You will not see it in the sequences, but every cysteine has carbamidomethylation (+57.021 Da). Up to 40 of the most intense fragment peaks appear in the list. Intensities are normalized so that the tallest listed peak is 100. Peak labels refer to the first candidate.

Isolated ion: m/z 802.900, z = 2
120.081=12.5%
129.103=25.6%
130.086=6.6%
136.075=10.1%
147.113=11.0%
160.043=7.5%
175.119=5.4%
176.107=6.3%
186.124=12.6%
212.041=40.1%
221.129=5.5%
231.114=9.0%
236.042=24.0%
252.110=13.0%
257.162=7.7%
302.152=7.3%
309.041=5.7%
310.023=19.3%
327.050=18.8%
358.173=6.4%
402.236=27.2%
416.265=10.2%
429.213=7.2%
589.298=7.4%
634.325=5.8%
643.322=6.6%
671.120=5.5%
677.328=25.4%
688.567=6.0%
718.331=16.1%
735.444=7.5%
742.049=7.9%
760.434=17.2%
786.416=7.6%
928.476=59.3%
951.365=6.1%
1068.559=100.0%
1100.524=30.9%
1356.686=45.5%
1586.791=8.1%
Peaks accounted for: 147.113 -> y1 +K, 589.298 -> y5, 718.331 -> y6 +E, 928.476 -> y8 +PL, 1100.524 -> y10 +GD, 643.322 -> y12++ +GK, 1356.686 -> y13 +A, 677.328 -> b7, 129.103 -> y1-H2O, 130.086 -> y1-NH3, 634.325 -> y12-H2O++, 231.114 -> b2-H2O, 302.152 -> b3-H2O, 221.129 -> a2, 257.162 -> int. AGK, 358.173 -> int. GKGD, 120.081 -> imm(F)
Proposed sequence: FTAGKGDPLENDNVK (0.99)
PTMs: none | Calculated monoisotopic mass: 1603.7842 Da | Bond coverage: 7 of 14 | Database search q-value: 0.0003 | Observed mass: 1603.785 Da | Order not fixed by the main ion series: F1-T2, G4-K5, G6-D7, P8-L9, N11-V14

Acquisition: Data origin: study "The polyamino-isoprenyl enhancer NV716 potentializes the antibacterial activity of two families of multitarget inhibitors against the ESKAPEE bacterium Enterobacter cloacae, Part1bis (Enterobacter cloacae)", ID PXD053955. The biological source of the sample is Enterobacter cloacae. The sample: strain: ATCC 23355; material: cell lysate; extract: streptavidin enrichment of click-labelled proteins. Proteolysis was carried out with trypsin. The mass spectrometer used for acquisition was Q Exactive Plus. Processing: isotope clusters collapsed and converted to charge 1; other peaks left as measured.